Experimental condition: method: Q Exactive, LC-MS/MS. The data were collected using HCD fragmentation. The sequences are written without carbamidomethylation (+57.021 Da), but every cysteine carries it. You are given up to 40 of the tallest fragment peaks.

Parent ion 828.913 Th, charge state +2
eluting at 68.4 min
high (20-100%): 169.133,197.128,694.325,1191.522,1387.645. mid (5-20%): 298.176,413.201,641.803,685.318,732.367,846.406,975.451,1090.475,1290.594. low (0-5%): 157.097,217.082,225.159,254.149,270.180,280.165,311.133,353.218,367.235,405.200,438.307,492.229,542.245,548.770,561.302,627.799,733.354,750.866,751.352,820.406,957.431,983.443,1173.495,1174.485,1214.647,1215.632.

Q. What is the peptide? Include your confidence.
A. VGIPVTDENGNRLGES (99%)

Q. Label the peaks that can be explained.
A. y_4 = 405.200, y_5 = 561.302, y_7 = 732.367, y_8 = 846.406, y_9 = 975.451, y_10 = 1090.475, y_11 = 1191.522, y_12 = 1290.594, y_13 = 1387.645, y_13^2 = 694.325, y_14^2 = 750.866, b_2 = 157.097, b_3 = 270.180, b_4 = 367.235, y_2-H2O = 217.082, y_9-H2O = 957.431, y_11-NH3 = 1174.485, y_13-H2O^2 = 685.318, precursor-NH3^2 = 820.406, internal-PV-CO = 169.133, internal-PV = 197.128, internal-PVT-H2O = 280.165, internal-PVT = 298.176, internal-PVTD = 413.201, internal-PVTDE = 542.245

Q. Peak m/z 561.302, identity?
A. At m/z 561.302 the ion is y_5, which denotes the last 5 residues (RLGES), charge 1+.

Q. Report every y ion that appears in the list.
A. y4, y5, y7, y8, y9, y10, y11, y12, y13 and y14.